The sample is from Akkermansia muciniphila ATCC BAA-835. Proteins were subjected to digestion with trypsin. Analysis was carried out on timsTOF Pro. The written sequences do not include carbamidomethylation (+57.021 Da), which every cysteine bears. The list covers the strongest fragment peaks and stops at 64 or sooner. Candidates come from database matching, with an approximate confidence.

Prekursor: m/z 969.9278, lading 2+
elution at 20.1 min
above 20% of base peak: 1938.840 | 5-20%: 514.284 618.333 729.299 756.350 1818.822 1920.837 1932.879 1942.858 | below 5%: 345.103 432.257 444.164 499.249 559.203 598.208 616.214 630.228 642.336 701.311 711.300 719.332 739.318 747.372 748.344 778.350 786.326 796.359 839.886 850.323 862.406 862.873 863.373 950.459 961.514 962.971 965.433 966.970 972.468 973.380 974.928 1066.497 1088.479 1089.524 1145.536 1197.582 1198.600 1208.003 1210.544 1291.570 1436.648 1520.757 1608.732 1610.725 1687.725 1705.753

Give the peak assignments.
432.257 is y(4), 618.333 is y(5) +W, 747.372 is y(6) +E, 1066.497 is y(9) +DGF, 1210.544 is y(11) +GS, 748.344 is y(14)^2 +N(+0.98)GI, 862.873 is y(17)^2 +DGG, 444.164 is b(5), 559.203 is b(6) +N(+0.98), 616.214 is b(7) +G, 729.299 is b(8) +I, 786.326 is b(9) +G, 796.359 is y(16)-H2O^2, 598.208 is b(7)-H2O, 711.300 is b(8)-H2O, 701.311 is a(8), 1938.840 is precursor

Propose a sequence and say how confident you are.
  VDDGGN(+0.98)GIGSDGFEWSGLR (confidence 0.98)

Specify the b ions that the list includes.
b5, b6, b7, b8 and b9.

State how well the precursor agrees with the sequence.
Calculation gives m/z 969.9269, hence an error of +1.0 ppm.

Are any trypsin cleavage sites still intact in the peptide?
It has none.